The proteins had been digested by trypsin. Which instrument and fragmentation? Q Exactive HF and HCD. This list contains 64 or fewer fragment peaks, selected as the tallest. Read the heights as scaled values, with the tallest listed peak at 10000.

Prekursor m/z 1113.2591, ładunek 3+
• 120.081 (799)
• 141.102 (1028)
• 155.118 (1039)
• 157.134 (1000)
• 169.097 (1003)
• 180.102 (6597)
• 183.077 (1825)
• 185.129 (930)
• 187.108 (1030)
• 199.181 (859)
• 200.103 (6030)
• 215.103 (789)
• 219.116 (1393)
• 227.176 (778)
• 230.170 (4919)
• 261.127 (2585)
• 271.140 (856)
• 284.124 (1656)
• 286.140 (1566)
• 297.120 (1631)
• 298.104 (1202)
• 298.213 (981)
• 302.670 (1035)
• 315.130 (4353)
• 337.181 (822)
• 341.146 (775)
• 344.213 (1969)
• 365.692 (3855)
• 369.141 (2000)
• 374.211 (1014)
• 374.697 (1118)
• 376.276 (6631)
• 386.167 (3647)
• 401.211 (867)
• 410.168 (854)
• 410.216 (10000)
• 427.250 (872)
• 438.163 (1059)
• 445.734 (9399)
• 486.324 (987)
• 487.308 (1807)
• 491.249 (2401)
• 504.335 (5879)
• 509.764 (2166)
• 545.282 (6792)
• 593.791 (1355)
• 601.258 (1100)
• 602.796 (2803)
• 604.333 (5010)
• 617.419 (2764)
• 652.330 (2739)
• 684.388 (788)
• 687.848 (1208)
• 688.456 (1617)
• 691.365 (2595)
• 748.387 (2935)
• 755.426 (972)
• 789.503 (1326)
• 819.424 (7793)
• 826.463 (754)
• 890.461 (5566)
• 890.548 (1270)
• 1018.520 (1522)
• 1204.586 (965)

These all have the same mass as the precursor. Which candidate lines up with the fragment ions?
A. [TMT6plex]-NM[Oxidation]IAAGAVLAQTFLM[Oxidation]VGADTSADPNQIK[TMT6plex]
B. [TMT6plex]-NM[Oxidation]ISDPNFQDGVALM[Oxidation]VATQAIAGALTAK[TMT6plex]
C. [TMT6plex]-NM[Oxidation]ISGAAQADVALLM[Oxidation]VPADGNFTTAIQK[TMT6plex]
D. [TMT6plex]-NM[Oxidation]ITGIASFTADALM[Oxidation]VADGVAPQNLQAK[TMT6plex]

Option C. Matches among the b and y ions: 5 for A, 7 for B, 15 for C and 5 for D.

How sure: 0.99
Ions assigned: [(120.081, "imm F"), (200.103, "internal GAA"), (230.170, "cleaved tag"), (271.140, "internal AAQ"), (284.124, "internal PAD"), (286.140, "internal ADV"), (298.213, "internal ALL"), (315.130, "internal QAD"), (341.146, "internal PADG"), (344.213, "b1"), (374.211, "internal LLM[Oxidation]"), (376.276, "y1"), (386.167, "internal AQAD"), (427.250, "b2-CH4SO"), (486.324, "y2-H2O"), (487.308, "y2-NH3"), (491.249, "b2"), (504.335, "y2"), (604.333, "b3"), (617.419, "y3"), (684.388, "b5-CH4SO"), (688.456, "y4"), (691.365, "b4"), (748.387, "b5"), (755.426, "b6-CH4SO"), (789.503, "y5"), (819.424, "b6"), (826.463, "b7-CH4SO"), (890.461, "b7"), (890.548, "y6"), (1018.520, "b8"), (1204.586, "b10")]